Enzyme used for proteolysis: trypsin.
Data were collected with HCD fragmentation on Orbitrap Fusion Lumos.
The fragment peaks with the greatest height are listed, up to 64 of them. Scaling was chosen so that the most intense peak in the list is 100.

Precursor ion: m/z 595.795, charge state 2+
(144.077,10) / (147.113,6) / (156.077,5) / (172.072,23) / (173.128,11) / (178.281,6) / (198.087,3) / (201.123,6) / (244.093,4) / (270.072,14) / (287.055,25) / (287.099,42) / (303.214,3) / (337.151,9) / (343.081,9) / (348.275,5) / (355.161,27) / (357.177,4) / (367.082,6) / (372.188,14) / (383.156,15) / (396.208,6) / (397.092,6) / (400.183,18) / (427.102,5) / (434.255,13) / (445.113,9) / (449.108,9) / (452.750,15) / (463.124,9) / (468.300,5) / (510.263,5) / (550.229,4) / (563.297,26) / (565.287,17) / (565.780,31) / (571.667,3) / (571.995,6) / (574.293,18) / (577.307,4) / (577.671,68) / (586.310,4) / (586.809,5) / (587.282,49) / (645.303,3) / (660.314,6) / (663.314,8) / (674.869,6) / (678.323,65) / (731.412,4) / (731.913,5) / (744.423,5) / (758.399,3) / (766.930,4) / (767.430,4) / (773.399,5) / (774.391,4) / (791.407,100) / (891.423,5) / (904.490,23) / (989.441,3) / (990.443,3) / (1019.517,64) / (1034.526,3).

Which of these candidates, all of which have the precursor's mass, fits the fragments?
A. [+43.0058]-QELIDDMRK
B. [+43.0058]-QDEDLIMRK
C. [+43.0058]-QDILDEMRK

C
Compare the matched b and y ions: 6 for A, 9 for B and 14 for C.

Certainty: 85%
Peak assignments: {"147.113": "y1", "303.214": "y2", "434.255": "y3", "563.297": "y4", "678.323": "y5", "791.407": "y6", "396.208": "y6(2+)", "904.490": "y7", "452.750": "y7(2+)", "1019.517": "y8", "510.263": "y8(2+)", "172.072": "b1", "287.099": "b2", "400.183": "b3", "660.314": "y5-H2O", "773.399": "y6-H2O", "270.072": "b2-NH3", "383.156": "b3-NH3", "144.077": "a1", "372.188": "a3", "587.282": "precursor-NH3(2+)"}